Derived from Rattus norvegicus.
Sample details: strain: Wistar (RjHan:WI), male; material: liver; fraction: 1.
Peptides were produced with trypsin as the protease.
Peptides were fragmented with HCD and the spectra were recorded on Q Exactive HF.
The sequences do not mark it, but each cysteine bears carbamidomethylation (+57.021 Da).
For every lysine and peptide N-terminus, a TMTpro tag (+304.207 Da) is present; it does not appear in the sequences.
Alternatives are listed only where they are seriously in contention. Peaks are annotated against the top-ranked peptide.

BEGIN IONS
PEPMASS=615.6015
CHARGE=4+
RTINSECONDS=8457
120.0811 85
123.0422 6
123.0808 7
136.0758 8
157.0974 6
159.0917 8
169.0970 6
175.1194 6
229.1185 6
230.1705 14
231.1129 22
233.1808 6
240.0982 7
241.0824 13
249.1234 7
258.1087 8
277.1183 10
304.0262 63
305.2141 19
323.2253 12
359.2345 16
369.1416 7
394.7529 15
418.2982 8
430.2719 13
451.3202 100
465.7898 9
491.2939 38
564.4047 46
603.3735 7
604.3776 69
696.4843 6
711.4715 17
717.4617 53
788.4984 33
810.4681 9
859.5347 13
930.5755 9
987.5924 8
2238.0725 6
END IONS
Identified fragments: 120.0811 [immonium F], 157.0974 [internal GV], 159.0917 [immonium W], 229.1185 [internal VE], 240.0982 [internal EQ-H2O], 249.1234 [internal EF-CO], 258.1087 [internal EQ], 277.1183 [internal EF], 305.2141 [tag ion], 451.3202 [y1], 491.2939 [b1], 564.4047 [y2], 604.3776 [b2], 711.4715 [y3], 717.4617 [b3], 788.4984 [b4], 859.5347 [b5], 930.5755 [b6], 987.5924 [b7]
Likeliest peptide: WLLAAAGVEFEEQFLK, 0.99
Elemental formula: C105[13C]14H181N21[15N]4O30
Error: +0.5 ppm
Backbone bonds with an ion: 10 of 15
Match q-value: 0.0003
Taxon: Rattus norvegicus
Observed mass: 2458.377 Da
Residues the ladder does not order: V8-Q13